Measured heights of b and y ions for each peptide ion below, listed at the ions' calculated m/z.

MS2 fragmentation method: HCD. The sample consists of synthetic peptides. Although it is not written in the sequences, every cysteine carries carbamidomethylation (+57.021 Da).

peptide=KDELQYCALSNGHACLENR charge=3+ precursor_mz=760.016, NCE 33
1. {175.119, 80} y1
2. {244.129, 25} b2
3. {289.162, 47} y2
4. {373.172, 51} b3
5. {418.204, 13} y3
6. {450.211, 39} y7^2
7. {531.289, 40} y4
8. {535.743, 12} y9^2
9. {579.259, 11} y10^2
10. {614.314, 36} b5
11. {691.319, 65} y5
12. {762.356, 100} y6
13. {832.867, 39} y14^2
14. {899.415, 32} y7
15. {956.437, 33} y8
16. {1008.445, 13} b8
17. {1070.480, 25} y9
18. {1157.512, 50} y10

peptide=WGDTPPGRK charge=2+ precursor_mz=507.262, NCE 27
1. {147.113, 3} y1
2. {244.108, 14} b2
3. {277.674, 10} y5^2
4. {328.198, 8} y6^2
5. {359.135, 19} b3
6. {360.235, 2} y3
7. {385.711, 6} y7^2
8. {414.222, 12} y8^2
9. {434.209, 2} b8^2
10. {457.288, 14} y4
11. {460.183, 24} b4
12. {554.341, 100} y5
13. {557.235, 2} b5
14. {655.389, 31} y6
15. {770.416, 20} y7
16. {827.437, 33} y8
17. {867.411, 2} b8

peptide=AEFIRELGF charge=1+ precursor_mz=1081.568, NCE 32
1. {201.087, 23} b2
2. {223.108, 3} y2
3. {348.155, 73} b3
4. {461.239, 15} b4
5. {617.341, 56} b5
6. {621.336, 19} y5
7. {734.420, 14} y6
8. {746.383, 27} b6
9. {859.467, 13} b7
10. {881.488, 100} y7
11. {916.489, 24} b8

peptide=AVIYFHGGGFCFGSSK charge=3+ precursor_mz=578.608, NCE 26
1. {147.113, 2} y1
2. {171.113, 20} b2
3. {234.145, 2} y2
4. {263.137, 1} y5^2
5. {284.197, 3} b3
6. {343.152, 1} y6^2
7. {378.198, 3} y4
8. {525.264, 4} b10^2
9. {525.267, 4} y5
10. {570.748, 21} y11^2
11. {644.282, 18} y12^2
12. {685.297, 3} y6
13. {725.814, 38} y13^2
14. {782.356, 100} y14^2
15. {831.890, 5} y15^2
16. {832.366, 4} y7
17. {946.409, 3} y9
18. {1003.430, 15} y10
19. {1140.489, 3} y11
20. {1287.557, 1} y12

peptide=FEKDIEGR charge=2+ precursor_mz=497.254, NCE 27
1. {175.119, 3} y1
2. {232.140, 26} y2
3. {277.118, 33} b2
4. {359.198, 100} y6^2
5. {361.183, 15} y3
6. {405.213, 4} b3
7. {423.719, 25} y7^2
8. {474.267, 30} y4
9. {520.240, 13} b4
10. {589.294, 78} y5
11. {633.324, 4} b5
12. {717.389, 89} y6
13. {762.367, 9} b6
14. {819.388, 1} b7
15. {846.432, 14} y7

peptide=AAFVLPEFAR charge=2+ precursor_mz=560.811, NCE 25
1. {143.081, 3} b2
2. {175.119, 1} y1
3. {246.156, 1} y2
4. {290.150, 26} b3
5. {310.164, 3} y5^2
6. {366.706, 6} y6^2
7. {389.218, 27} b4
8. {393.224, 2} y3
9. {416.240, 1} y7^2
10. {489.774, 9} y8^2
11. {502.302, 15} b5
12. {522.267, 1} y4
13. {525.293, 1} y9^2
14. {599.355, 1} b6
15. {619.320, 100} y5
16. {732.404, 51} y6
17. {831.472, 23} y7
18. {978.541, 7} y8
19. {1049.578, 1} y9

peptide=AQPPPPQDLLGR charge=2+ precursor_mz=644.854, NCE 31
1. {175.119, 1} y1
2. {200.103, 10} b2
3. {232.140, 1} y2
4. {297.156, 1} b3
5. {345.224, 1} y3
6. {394.208, 1} b4
7. {399.727, 4} y7^2
8. {448.253, 33} y8^2
9. {458.309, 3} y4
10. {496.780, 29} y9^2
11. {545.306, 100} y10^2
12. {573.336, 1} y5
13. {701.394, 1} y6
14. {798.447, 4} y7
15. {895.500, 16} y8
16. {992.552, 10} y9
17. {1089.605, 21} y10

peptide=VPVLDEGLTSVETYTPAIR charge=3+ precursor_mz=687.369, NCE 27
1. {175.119, 10} y1
2. {197.128, 12} b2
3. {228.650, 7} y4^2
4. {409.281, 7} b4
5. {456.293, 100} y4
6. {524.308, 12} b5
7. {557.341, 97} y5
8. {653.350, 10} b6
9. {710.372, 19} b7
10. {720.404, 73} y6
11. {821.452, 95} y7
12. {823.456, 39} b8
13. {924.504, 9} b9
14. {932.489, 35} y17^2
15. {950.494, 76} y8
16. {1011.536, 27} b10
17. {1049.563, 9} y9
18. {1110.604, 8} b11
19. {1136.595, 7} y10
20. {1239.647, 8} b12

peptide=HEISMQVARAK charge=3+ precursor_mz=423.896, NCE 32
1. {147.113, 84} y1
2. {267.109, 53} b2
3. {272.682, 7} y5^2
4. {374.251, 7} y3
5. {380.193, 28} b3
6. {445.288, 96} y4
7. {467.225, 75} b4
8. {544.357, 100} y5
9. {598.265, 78} b5
10. {672.415, 37} y6
11. {726.324, 15} b6
12. {890.488, 5} y8

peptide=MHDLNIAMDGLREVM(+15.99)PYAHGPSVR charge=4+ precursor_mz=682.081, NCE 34
1. {175.119, 20} y1
2. {269.107, 100} b2
3. {274.187, 3} y2
4. {326.680, 38} y6^2
5. {361.219, 4} y3
6. {362.198, 6} y7^2
7. {384.134, 40} b3
8. {458.272, 25} y4
9. {492.257, 15} y9^2
10. {497.218, 7} b4
11. {515.294, 82} y5
12. {562.291, 14} y15^3
13. {611.261, 16} b5
14. {615.308, 2} y11^2
15. {644.314, 5} y17^3
16. {652.353, 53} y6
17. {667.993, 5} y18^3
18. {684.332, 3} b12^2
19. {705.687, 3} y19^3
20. {723.390, 41} y7
21. {724.345, 20} b6
22. {748.853, 5} b13^2
23. {757.880, 2} y13^2
24. {781.396, 6} y21^3
25. {795.382, 8} b7
26. {798.387, 11} b14^2
27. {814.422, 4} y14^2
28. {819.739, 3} y22^3
29. {842.933, 16} y15^2
30. {865.425, 4} y23^3
31. {871.905, 9} b15^2
32. {886.453, 9} y8
33. {900.446, 11} y16^2
34. {926.422, 2} b8
35. {965.967, 14} y17^2
36. {983.506, 19} y9
37. {1001.485, 30} y18^2
38. {1058.027, 6} y19^2
39. {1115.049, 4} y20^2

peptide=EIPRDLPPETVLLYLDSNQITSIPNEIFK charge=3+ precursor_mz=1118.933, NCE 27
1. {147.113, 5} y1
2. {294.181, 7} y2
3. {407.265, 7} y3
4. {524.277, 3} b9^2
5. {574.801, 6} b10^2
6. {611.315, 3} b5
7. {624.335, 19} b11^2
8. {680.877, 19} b12^2
9. {724.399, 19} b6
10. {737.419, 16} b13^2
11. {747.404, 100} y6
12. {818.951, 8} b14^2
13. {821.452, 3} b7
14. {860.488, 9} y7
15. {875.493, 4} b15^2
16. {941.483, 4} y16^2
17. {947.520, 11} y8
18. {1033.544, 4} b18^2
19. {1048.567, 27} y9
20. {1097.573, 13} b19^2
21. {1148.595, 5} b10
22. {1154.625, 9} y20^2
23. {1161.651, 11} y10
24. {1247.663, 9} b11
25. {1360.747, 6} b12
26. {1403.753, 5} y12
27. {1473.831, 14} b13
28. {1490.785, 5} y13
29. {1605.812, 4} y14
30. {1636.895, 5} b14